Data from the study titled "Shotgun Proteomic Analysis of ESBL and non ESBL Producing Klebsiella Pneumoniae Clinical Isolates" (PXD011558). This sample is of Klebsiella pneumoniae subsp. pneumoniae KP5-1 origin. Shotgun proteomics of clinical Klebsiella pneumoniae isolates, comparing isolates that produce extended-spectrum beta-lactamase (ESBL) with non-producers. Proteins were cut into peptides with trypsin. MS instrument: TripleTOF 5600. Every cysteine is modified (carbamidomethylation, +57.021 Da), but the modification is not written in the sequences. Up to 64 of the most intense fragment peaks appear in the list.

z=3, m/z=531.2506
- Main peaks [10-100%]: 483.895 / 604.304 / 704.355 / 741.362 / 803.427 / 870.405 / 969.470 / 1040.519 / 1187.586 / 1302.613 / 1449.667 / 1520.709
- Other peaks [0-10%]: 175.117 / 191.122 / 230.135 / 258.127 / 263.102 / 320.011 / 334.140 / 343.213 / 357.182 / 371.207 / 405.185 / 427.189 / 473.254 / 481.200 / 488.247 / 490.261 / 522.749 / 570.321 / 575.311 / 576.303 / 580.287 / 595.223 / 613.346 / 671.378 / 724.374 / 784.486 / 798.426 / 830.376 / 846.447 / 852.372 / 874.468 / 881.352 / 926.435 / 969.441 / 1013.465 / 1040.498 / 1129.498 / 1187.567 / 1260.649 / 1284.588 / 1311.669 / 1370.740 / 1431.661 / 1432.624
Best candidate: AAFDFAVEHNSVER
Confidence: 0.99
Explained intensity: 69% | Protein: ATP synthase subunit delta (atpH, A6TG39) | Residues: 14-27 | Organism: Klebsiella pneumoniae | Neutral mass: 1590.730 Da | Order not shown by the fragments: S11-E13
Peak labels:
y1 175.117
internal-FD 263.102
internal-AFD 334.140
b4 405.185
y7-NH3++ 427.189
y12+++ 483.895
y4 490.261
y5 604.304
b7-H2O 704.355
y6 741.362
y7 870.405
y8 969.470
y9 1040.519
y10 1187.586
y11-H2O 1284.588
y11 1302.613
y12-H2O 1431.661
y12-NH3 1432.624
y12 1449.667
y13 1520.709